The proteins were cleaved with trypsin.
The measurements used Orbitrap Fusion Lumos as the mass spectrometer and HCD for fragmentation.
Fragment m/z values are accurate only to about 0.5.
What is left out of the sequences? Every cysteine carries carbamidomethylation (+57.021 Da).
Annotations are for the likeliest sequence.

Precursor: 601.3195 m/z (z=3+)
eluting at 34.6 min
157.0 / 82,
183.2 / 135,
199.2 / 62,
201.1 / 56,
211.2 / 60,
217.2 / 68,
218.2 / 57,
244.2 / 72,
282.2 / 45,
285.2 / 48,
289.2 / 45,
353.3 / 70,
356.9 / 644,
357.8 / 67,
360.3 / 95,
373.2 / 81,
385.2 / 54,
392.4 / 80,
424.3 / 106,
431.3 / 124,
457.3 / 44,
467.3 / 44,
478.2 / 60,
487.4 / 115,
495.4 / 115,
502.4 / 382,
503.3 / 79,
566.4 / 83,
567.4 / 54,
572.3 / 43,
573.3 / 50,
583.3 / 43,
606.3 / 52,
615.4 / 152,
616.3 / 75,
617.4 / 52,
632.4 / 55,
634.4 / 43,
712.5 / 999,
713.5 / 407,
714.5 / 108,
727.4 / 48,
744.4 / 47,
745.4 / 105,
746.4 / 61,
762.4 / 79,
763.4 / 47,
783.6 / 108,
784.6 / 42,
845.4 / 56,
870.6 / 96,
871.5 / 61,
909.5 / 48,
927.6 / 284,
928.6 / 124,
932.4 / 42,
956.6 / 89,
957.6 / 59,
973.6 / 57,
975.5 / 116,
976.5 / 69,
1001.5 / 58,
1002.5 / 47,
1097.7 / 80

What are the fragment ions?
289.2 [y3] | 360.3 [y4] | 431.3 [y5] | 502.4 [y6] | 615.4 [y7] | 712.5 [y8] | 356.9 [y8(2+)] | 783.6 [y9] | 392.4 [y9(2+)] | 870.6 [y10] | 927.6 [y11] | 1097.7 [y13] | 157.0 [b2] | 634.4 [b6] | 762.4 [b8] | 932.4 [b10] | 201.1 [y2-NH3] | 909.5 [y11-H2O] | 373.2 [b4-H2O] | 744.4 [b8-H2O] | 745.4 [b8-NH3] | 1001.5 [b11-H2O] | 606.3 [a6] | 503.3 [y6+i] | 713.5 [y8+i] | 746.4 [b8-NH3+i] | 763.4 [b8+i] | 784.6 [y9+i] | 871.5 [y10+i] | 928.6 [y11+i]

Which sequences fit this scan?
GVFSNEAGLGSAPIAAAAAK
P(correct): 99%

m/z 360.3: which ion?
The identity of the m/z 360.3 peak is y4: the last 4 residues (AAAK), charge 1+.

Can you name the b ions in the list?
b2, b6, b8 and b10.